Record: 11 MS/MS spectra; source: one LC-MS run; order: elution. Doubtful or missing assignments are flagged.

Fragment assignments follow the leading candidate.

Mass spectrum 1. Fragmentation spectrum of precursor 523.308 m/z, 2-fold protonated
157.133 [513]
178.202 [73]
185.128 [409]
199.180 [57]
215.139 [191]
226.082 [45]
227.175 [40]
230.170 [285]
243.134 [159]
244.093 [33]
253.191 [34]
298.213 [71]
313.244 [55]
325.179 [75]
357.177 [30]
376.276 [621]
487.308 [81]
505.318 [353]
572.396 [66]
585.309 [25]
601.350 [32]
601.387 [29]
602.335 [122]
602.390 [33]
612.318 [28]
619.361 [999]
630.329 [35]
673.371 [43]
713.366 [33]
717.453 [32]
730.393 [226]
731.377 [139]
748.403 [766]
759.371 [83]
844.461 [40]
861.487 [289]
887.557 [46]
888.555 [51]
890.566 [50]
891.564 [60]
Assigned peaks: 376.276 is y1 +K[TMT6plex]; 505.318 is y2 +E; 619.361 is y3 +N; 748.403 is y4 +E; 861.487 is y5 +L; 185.128 is b2 +AL; 298.213 is b3 +L; 487.308 is y2-H2O; 601.350 is y3-H2O; 602.335 is y3-NH3; 730.393 is y4-H2O; 731.377 is y4-NH3; 844.461 is y5-NH3; 157.133 is a2; 199.180 is LL-CO internal; 215.139 is LE-CO internal; 226.082 is EN-H2O internal; 227.175 is LL internal; 243.134 is LE internal; 244.093 is EN internal; 357.177 is LEN internal; 230.170 is cleaved tag
Matches: {"ALLENEK[TMT6plex]": 0.99}
Modifications: a TMT 6/10/11-plex tag on K7; Molecular formula: C43[13C]4H81N10[15N]O15; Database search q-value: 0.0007; Source protein: Moesin (Msn, P26041); Organism: Mus musculus; Observed mass: 1044.601 Da

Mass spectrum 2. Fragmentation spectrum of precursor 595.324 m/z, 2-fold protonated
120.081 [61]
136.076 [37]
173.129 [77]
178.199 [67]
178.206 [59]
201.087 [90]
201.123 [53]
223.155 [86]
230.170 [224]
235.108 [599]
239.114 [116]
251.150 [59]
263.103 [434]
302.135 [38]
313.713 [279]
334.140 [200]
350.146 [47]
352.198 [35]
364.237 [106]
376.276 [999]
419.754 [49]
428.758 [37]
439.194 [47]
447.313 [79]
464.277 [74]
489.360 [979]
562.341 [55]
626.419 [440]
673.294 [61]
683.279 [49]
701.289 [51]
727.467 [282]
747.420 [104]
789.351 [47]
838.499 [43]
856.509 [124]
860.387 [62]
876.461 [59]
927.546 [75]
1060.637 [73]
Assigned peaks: 376.276 is y1 +K[TMT6plex]; 489.360 is y2 +I; 626.419 is y3 +H; 727.467 is y4 +T; 364.237 is y4^2+; 856.509 is y5 +E; 428.758 is y5^2+; 927.546 is y6 +A; 464.277 is y6^2+; 263.103 is b2 +DF; 334.140 is b3 +A; 701.289 is b6 +ETH; 838.499 is y5-H2O; 419.754 is y5-H2O^2+; 683.279 is b6-H2O; 235.108 is a2; 673.294 is a6; 201.087 is AE internal; 223.155 is HI-CO internal; 239.114 is TH internal; 251.150 is HI internal; 302.135 is AET internal; 352.198 is THI internal; 439.194 is AETH internal; 120.081 is imm(F); 230.170 is cleaved tag
Matches: {"DFAETHIK[TMT6plex]": 0.99}
Modifications: a TMT 6/10/11-plex tag on K8; Molecular formula: C51[13C]4H85N12[15N]O16; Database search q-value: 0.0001; Source protein: Leucine-rich PPR motif-containing protein, mitochondrial (Lrpprc, Q6PB66); Organism: Mus musculus; Observed mass: 1188.633 Da

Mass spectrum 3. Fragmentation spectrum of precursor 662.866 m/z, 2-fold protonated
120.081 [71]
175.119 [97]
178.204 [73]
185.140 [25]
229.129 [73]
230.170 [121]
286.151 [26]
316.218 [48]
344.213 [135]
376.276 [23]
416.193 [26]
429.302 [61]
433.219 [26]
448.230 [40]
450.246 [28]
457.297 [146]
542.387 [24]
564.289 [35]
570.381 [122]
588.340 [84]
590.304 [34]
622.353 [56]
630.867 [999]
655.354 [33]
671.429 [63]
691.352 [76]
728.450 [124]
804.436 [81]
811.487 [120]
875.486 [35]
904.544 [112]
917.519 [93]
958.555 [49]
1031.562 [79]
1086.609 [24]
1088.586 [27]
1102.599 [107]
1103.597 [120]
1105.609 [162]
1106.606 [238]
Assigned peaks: 175.119 is y1 +R; 450.246 is y3 +FQ; 344.213 is b1 +[TMT6plex]-N; 457.297 is b2 +L; 570.381 is b3 +I; 671.429 is b4 +T; 728.450 is b5 +G; 875.486 is b6 +M[Oxidation]; 286.151 is y2-NH3; 433.219 is y3-NH3; 590.304 is y5-CH4SO; 691.352 is y6-CH4SO; 804.436 is y7-CH4SO; 917.519 is y8-CH4SO; 811.487 is b6-CH4SO; 958.555 is b7-CH4SO; 1086.609 is b8-CH4SO; 316.218 is a1; 429.302 is a2; 542.387 is a3; 630.867 is precursor-CH4SO^2+; 120.081 is imm(F); 230.170 is cleaved tag
Matches: {"[TMT6plex]-NLITGM[Oxidation]FQR": 0.99}
Modifications: a TMT 6/10/11-plex tag on the N-terminus and oxidation on M6; Molecular formula: C55[13C]4H98N15[15N]O16S; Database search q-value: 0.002; Source protein: Elongation factor 1-gamma (Eef1g, Q9D8N0); Organism: Mus musculus; Observed mass: 1323.717 Da; Specificity: one end was not made by the enzyme

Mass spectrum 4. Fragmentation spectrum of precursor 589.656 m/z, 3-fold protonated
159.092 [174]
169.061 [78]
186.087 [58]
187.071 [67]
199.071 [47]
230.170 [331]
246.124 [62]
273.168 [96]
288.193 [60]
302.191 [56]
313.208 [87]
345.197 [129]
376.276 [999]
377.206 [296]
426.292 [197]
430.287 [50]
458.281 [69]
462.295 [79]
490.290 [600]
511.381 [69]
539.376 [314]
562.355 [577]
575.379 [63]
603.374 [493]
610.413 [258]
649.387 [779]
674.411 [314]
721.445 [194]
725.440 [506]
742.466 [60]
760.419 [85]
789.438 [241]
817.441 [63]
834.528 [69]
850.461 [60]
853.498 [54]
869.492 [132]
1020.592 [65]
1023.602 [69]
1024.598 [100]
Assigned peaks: no assignments
Matches: no confident match
Observed mass: 1765.946 Da

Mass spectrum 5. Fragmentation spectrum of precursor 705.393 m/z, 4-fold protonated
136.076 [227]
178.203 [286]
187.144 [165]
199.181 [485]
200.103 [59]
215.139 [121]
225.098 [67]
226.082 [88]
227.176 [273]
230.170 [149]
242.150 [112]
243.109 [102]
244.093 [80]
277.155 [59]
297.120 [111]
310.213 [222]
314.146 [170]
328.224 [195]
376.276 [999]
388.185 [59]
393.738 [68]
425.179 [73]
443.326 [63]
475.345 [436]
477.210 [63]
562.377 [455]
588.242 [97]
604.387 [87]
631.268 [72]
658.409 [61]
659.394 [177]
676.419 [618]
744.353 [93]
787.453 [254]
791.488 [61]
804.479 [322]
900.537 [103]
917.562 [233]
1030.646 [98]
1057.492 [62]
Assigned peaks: 376.276 is y1 +K[TMT6plex]; 475.345 is y2 +V; 562.377 is y3 +S; 676.419 is y4 +N; 804.479 is y5 +Q; 917.562 is y6 +L; 1030.646 is y7 +L; 227.176 is b2 +II; 328.224 is b3 +T; 658.409 is y4-H2O; 659.394 is y4-NH3; 787.453 is y5-NH3; 393.738 is y5-H2O^2+; 900.537 is y6-NH3; 310.213 is b3-H2O; 199.181 is a2; 187.144 is IT-CO internal; 200.103 is AQ internal; 215.139 is IT internal; 242.150 is QI internal; 243.109 is QN internal; 244.093 is QD internal; 277.155 is YL internal; 314.146 is QNA internal; 388.185 is TGTQ internal; 477.210 is NAQY internal; 136.076 is imm(Y); 230.170 is cleaved tag
Matches: {"IITITGTQDQIQNAQYLLQNSVK[TMT6plex]": 0.90}
Modifications: a TMT 6/10/11-plex tag on K23; Molecular formula: C121[13C]4H209N32[15N]O40; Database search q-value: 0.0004; Source protein: Heterogeneous nuclear ribonucleoprotein K (Hnrnpk, P61979); Organism: Mus musculus; Observed mass: 2817.543 Da

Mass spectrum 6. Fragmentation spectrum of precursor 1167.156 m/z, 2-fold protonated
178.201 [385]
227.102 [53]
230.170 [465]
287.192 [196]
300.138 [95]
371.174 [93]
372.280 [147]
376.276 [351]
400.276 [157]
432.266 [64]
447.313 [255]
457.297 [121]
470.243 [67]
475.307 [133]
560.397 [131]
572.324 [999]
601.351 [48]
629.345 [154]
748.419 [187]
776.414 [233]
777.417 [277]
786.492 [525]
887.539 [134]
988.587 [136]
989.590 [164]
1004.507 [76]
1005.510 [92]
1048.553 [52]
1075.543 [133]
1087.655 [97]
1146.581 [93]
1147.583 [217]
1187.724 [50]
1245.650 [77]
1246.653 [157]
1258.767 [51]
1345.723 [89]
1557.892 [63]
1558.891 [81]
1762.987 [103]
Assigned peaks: 376.276 is y1 +K[TMT6plex]; 447.313 is y2 +A; 560.397 is y3 +I; 786.492 is y5 +PE; 887.539 is y6 +T; 988.587 is y7 +T; 1087.655 is y8 +V; 287.192 is b1 +[TMT6plex]-G; 400.276 is b2 +I; 457.297 is b3 +G; 572.324 is b4 +N[Deamidated]; 629.345 is b5 +G; 776.414 is b6 +F; 1004.507 is b8 +PM; 1075.543 is b9 +A; 1146.581 is b10 +A; 1245.650 is b11 +V; 372.280 is a2; 601.351 is a5; 748.419 is a6; 227.102 is PE internal; 300.138 is PMA internal; 371.174 is PMAA internal; 470.243 is PMAAV internal; 230.170 is cleaved tag; 777.417 is b6 isotope; 989.590 is y7 isotope; 1005.510 is b8 isotope; 1147.583 is b10 isotope; 1246.653 is b11 isotope
Matches: {"[TMT6plex]-GIGN[Deamidated]GFPMAAVVTTPEIAK[TMT6plex] at M+1": 0.90}
Modifications: a TMT 6/10/11-plex tag on the N-terminus, deamidation on N4 and a TMT 6/10/11-plex tag on K19; Molecular formula: C100[13C]8H176N22[15N]2O30S; Source protein: Alanine--glyoxylate aminotransferase 2, mitochondrial (Agxt2, Q3UEG6); Organism: Mus musculus; Observed mass: 2332.297 Da (M+1 peak)

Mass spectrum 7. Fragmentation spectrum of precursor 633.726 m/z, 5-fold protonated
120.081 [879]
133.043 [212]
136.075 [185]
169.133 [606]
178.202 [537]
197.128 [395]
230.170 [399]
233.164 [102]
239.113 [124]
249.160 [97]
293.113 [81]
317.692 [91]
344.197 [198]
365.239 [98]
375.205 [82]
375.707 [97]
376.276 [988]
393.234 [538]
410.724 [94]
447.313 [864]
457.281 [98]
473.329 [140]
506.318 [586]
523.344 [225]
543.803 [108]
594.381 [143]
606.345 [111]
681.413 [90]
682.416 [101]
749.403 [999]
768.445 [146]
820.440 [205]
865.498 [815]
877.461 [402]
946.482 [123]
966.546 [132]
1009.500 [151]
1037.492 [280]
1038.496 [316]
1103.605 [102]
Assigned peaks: 376.276 is y1 +K[TMT6plex]; 447.313 is y2 +A; 594.381 is y3 +F; 681.413 is y4 +S; 768.445 is y5 +S; 865.498 is y6 +P; 966.546 is y7 +T; 1103.605 is y8 +H; 393.234 is b1 +[TMT6plex]-Y; 506.318 is b2 +L; 749.403 is b4 +QD; 820.440 is b5 +A; 877.461 is b6 +G; 1037.492 is b7 +C[Carbamidomethyl]; 365.239 is a1; 1009.500 is a7; 169.133 is PV-CO internal; 197.128 is PV internal; 239.113 is HT internal; 293.113 is YE internal; 344.197 is PVF internal; 457.281 is PVFL internal; 120.081 is imm(F); 133.043 is imm(C(cam)); 136.075 is imm(Y); 230.170 is cleaved tag; 682.416 is y4 isotope; 1038.496 is b7 isotope
Matches: {"[TMT6plex]-YLQDAGC[Carbamidomethyl]PVFLYEFQHTPSSFAK[TMT6plex] at M+1": 0.99}
Modifications: a TMT 6/10/11-plex tag on the N-terminus, carbamidomethylation on C7 and a TMT 6/10/11-plex tag on K23; Molecular formula: C142[13C]8H217N31[15N]2O40S; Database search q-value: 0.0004; Source protein: Carboxylesterase 3A (Ces3a, Q63880); Organism: Mus musculus; Observed mass: 3163.594 Da (M+1 peak)

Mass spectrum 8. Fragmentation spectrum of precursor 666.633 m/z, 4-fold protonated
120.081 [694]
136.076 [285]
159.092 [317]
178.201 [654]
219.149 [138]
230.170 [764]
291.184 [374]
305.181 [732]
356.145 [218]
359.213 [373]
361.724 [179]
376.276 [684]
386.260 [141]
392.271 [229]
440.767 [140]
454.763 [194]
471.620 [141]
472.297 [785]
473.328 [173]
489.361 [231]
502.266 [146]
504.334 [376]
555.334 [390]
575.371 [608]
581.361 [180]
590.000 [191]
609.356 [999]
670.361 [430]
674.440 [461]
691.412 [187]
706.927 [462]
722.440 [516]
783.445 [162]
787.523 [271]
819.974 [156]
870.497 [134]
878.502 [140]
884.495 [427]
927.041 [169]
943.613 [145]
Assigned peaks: no assignments
Matches: no confident match
Observed mass: 2662.503 Da

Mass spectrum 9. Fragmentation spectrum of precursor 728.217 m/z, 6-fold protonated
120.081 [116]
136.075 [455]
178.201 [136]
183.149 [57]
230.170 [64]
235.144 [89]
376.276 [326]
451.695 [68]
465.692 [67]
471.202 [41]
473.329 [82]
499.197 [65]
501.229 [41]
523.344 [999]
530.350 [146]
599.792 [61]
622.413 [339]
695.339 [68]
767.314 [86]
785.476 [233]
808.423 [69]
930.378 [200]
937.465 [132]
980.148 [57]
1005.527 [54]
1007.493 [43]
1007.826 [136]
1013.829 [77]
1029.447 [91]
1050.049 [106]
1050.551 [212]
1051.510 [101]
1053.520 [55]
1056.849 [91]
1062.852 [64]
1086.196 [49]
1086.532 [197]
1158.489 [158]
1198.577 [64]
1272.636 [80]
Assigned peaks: 376.276 is y1 +K[TMT6plex]; 523.344 is y2 +F; 622.413 is y3 +V; 785.476 is y4 +Y; 499.197 is b4; 767.314 is b7 +PGN; 930.378 is b8 +Y; 465.692 is b8^2+; 1029.447 is b9 +V; 1158.489 is b10 +E; 1086.196 is b30^3+; 471.202 is a4; 120.081 is imm(F); 136.075 is imm(Y); 230.170 is cleaved tag
Matches: {"VM[Oxidation]DHPGNYVEPTIVTGLAHDAPIVHQETFAPILYVFK[TMT6plex]": 0.85}
Modifications: oxidation on M2 and a TMT 6/10/11-plex tag on K37; Molecular formula: C200[13C]4H308N47[15N]O56S; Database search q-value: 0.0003; Source protein: Alpha-aminoadipic semialdehyde dehydrogenase (Aldh7a1, Q9DBF1); Organism: Mus musculus; Observed mass: 4363.258 Da

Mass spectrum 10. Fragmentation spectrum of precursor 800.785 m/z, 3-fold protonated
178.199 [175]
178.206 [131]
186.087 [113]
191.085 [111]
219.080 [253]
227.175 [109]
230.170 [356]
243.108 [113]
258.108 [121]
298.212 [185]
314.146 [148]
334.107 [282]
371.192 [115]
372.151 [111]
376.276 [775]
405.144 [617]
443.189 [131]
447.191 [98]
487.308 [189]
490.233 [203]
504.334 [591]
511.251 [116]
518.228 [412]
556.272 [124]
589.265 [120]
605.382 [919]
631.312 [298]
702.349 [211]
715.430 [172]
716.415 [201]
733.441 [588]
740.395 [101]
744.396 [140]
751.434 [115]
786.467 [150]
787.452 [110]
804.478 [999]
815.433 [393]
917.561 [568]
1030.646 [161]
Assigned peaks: 376.276 is y1 +K[TMT6plex]; 504.334 is y2 +Q; 605.382 is y3 +T; 733.441 is y4 +Q; 804.478 is y5 +A; 917.561 is y6 +L; 1030.646 is y7 +L; 219.080 is b2 +M[Oxidation]A; 334.107 is b3 +D; 405.144 is b4 +A; 518.228 is b5 +I; 631.312 is b6 +I; 744.396 is b7 +L; 815.433 is b8 +A; 487.308 is y2-NH3; 715.430 is y4-H2O; 716.415 is y4-NH3; 786.467 is y5-H2O; 787.452 is y5-NH3; 751.434 is b8-CH4SO; 191.085 is a2; 490.233 is a5; 186.087 is GQ internal; 227.175 is II internal; 243.108 is GGQ internal; 258.108 is QE internal; 298.212 is AII internal; 314.146 is AGGQ internal; 371.192 is QEL internal; 372.151 is GGQE internal; 230.170 is cleaved tag
Matches: {"M[Oxidation]ADAIILAIAGGQELLAQTQK[TMT6plex]": 0.99}
Modifications: oxidation on M1 and a TMT 6/10/11-plex tag on K21; Molecular formula: C102[13C]4H183N26[15N]O33S; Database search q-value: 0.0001; Source protein: Protein transport protein Sec31A (Sec31a, Q3UPL0); Organism: Mus musculus; Observed mass: 2399.333 Da

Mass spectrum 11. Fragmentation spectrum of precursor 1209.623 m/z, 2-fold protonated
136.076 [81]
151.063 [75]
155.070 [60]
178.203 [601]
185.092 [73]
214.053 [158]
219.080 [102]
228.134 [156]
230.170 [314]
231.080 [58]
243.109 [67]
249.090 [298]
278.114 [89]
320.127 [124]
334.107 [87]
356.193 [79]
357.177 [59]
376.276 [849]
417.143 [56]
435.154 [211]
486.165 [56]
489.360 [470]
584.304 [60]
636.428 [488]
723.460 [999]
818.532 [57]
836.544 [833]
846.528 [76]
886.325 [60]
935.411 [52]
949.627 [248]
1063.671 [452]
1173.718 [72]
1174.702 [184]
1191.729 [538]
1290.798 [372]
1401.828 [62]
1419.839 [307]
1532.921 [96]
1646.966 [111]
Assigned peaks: 376.276 is y1 +K[TMT6plex]; 489.360 is y2 +L; 636.428 is y3 +F; 723.460 is y4 +S; 836.544 is y5 +L; 949.627 is y6 +I; 1063.671 is y7 +N; 1191.729 is y8 +Q; 1290.798 is y9 +V; 1419.839 is y10 +E; 1532.921 is y11 +L; 1646.966 is y12 +N; 249.090 is b2 +TM[Oxidation]; 320.127 is b3 +A; 435.154 is b4 +D; 886.325 is b8; 818.532 is y5-H2O; 1173.718 is y8-H2O; 1174.702 is y8-NH3; 1401.828 is y10-H2O; 185.092 is b2-CH4SO; 231.080 is b2-H2O; 417.143 is b4-H2O; 935.411 is b9-CH4SO; 219.080 is M[Oxidation]A internal; 228.134 is NL internal; 243.109 is QN internal; 278.114 is YN internal; 334.107 is M[Oxidation]AD internal; 356.193 is QNI internal; 357.177 is NLE internal; 136.076 is imm(Y); 230.170 is cleaved tag
Matches: {"TM[Oxidation]ADSSYNLEVQNILSFLK[TMT6plex]": 0.99}
Modifications: oxidation on M2 and a TMT 6/10/11-plex tag on K19; Molecular formula: C104[13C]4H173N24[15N]O35S; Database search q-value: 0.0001; Source protein: Fermitin family homolog 2 (Fermt2, Q8CIB5); Organism: Mus musculus; Observed mass: 2417.231 Da

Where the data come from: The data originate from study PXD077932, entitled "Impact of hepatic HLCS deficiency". In terms of species, the sample is from Mus musculus. Sample conditions: run type: fraction series; material: liver; genotype: Hlcs floxed; time: 24 h fasted; tmt mix: eGFP-injected control and iCre-injected Hlcs liver knockout; fraction: 9. Proteins were cut into peptides with trypsin. Instrument: Orbitrap Fusion Lumos; fragmentation: HCD.